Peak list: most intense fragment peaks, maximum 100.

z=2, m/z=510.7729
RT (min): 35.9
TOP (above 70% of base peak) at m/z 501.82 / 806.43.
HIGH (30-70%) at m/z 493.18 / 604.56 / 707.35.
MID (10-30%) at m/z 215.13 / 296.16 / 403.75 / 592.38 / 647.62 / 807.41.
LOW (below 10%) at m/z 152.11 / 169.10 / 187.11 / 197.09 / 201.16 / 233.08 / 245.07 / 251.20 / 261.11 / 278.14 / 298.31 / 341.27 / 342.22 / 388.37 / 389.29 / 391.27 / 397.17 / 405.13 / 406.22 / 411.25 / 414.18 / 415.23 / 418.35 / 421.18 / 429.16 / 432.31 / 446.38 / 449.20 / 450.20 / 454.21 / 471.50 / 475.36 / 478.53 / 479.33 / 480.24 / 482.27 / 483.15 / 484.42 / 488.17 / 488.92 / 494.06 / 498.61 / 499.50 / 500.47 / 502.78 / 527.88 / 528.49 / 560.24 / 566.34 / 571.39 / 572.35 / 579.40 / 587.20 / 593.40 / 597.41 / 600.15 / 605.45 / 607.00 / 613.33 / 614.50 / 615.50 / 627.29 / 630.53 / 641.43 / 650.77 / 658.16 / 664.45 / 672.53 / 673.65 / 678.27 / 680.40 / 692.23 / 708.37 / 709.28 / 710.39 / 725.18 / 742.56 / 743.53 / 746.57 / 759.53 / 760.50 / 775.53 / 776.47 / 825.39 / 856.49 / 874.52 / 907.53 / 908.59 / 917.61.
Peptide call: LTVDVSQMK
Confidence: very strong
Molecular formula: C43H77N11O15S; Monoisotopic mass: 1019.5321 Da; Mass error: -0.9 ppm; Matched intensity: 66%; Bond coverage: 8 of 8; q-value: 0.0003; Observed mass: 1019.531 Da; Residues whose order the peaks leave open: none
Assigned peaks:
| m/z | ion |
|---|---|
| 187.11 | a2+ |
| 197.09 | b2-H2O+ |
| 215.13 | b2+ |
| 278.14 | y2+ |
| 296.16 | b3-H2O+ |
| 403.75 | y7++ |
| 406.22 | y3+ |
| 411.25 | b4-H2O+ |
| 429.16 | b4+ |
| 493.18 | y4+ |
| 494.06 | y4+ isotope |
| 501.82 | p-H2O++ |
| 528.49 | b5+ |
| 592.38 | y5+ |
| 593.40 | y5+ isotope |
| 615.50 | b6+ |
| 707.35 | y6+ |
| 708.37 | y6+ isotope |
| 743.53 | b7+ |
| 806.43 | y7+ |
| 807.41 | y7+ isotope |
| 856.49 | b8-H2O+ |
| 874.52 | b8+ |
| 907.53 | y8+ |
| 908.59 | y8+ isotope |

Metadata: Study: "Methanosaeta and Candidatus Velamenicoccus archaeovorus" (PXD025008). Recorded for this sample: run type: fraction series; organism: Methanosaeta and Candidatus Velamenicoccus archaeovorus (enrichment culture); material: cells; medium: methanogenic medium with limonene as carbon source; fraction: gel slice 10. Protein cleavage by trypsin. Data were collected with CID fragmentation on LTQ Orbitrap Velos. The fragment scans are low resolution (about ±0.5 m/z).